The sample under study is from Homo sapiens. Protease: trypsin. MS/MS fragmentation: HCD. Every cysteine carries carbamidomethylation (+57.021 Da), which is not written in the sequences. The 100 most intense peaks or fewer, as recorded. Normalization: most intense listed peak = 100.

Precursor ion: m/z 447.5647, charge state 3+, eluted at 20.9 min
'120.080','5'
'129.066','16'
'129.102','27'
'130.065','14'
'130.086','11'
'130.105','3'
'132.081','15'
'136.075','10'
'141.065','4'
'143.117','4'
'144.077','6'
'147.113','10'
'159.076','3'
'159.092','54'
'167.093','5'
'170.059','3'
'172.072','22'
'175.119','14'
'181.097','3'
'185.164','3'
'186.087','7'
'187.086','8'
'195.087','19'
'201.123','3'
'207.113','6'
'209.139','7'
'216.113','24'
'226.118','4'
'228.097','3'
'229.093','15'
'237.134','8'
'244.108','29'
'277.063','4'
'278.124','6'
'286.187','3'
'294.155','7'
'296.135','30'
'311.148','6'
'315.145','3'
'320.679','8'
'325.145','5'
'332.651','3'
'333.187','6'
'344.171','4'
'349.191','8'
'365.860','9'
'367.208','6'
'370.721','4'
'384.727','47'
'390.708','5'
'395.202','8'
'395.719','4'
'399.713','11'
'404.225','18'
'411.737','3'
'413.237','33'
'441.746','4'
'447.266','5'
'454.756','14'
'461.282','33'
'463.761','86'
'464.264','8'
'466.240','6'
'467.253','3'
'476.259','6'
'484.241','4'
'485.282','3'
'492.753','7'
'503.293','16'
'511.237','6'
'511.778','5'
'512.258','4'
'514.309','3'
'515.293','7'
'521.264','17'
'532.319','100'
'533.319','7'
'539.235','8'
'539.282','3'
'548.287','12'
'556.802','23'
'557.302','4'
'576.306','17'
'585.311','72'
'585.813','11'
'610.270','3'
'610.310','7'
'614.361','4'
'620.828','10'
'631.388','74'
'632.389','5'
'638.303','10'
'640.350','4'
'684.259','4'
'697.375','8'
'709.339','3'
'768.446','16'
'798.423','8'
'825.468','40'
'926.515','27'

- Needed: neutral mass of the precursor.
  Taking the proton mass 1.00728 off the m/z and then multiplying by 3 gives 1339.672 Da.

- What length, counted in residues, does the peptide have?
  13 residues in total.

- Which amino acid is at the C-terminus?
  Lysine, i.e. K.

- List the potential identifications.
  [Carbamyl]-GAGWTGHVAGTRK
Probability correct: 99%

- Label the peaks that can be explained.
  147.11  y1
461.28  y4
532.32  y5
631.39  y6
768.45  y7
384.73  y7(2+)
825.47  y8
413.24  y8(2+)
926.52  y9
463.76  y9(2+)
556.80  y10(2+)
585.31  y11(2+)
620.83  y12(2+)
172.07  b2
229.09  b3
129.10  y1-18
130.09  y1-17
286.19  y2-17
514.31  y5-18
515.29  y5-17
614.36  y6-17
454.76  y9-18(2+)
548.29  y10-17(2+)
576.31  y11-18(2+)
144.08  a2
129.07  int. AG
141.07  int. TG-18
159.08  int. TG
167.09  int. GH-28
195.09  int. GH
209.14  int. HV-28
216.11  int. GW-28
237.13  int. HV
244.11  int. GW
278.12  int. TGH-18
294.16  int. GHV
296.14  int. TGH
315.15  int. AGW
395.20  int. TGHV
159.09  Imm-W
130.11  y1-18 M+1
464.26  y9(2+) M+1
533.32  y5 M+1
557.30  y10(2+) M+1
585.81  y11(2+) M+1
632.39  y6 M+1

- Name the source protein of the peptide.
  Nicotinate-nucleotide pyrophosphorylase [carboxylating] (QPRT, Q15274), residues 127 to 139.

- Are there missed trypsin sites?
  It contains 1, located after R12.

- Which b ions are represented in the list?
  b2 and b3.

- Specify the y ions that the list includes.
  y1, y4, y5, y6, y7, y8, y9, y10, y11 and y12.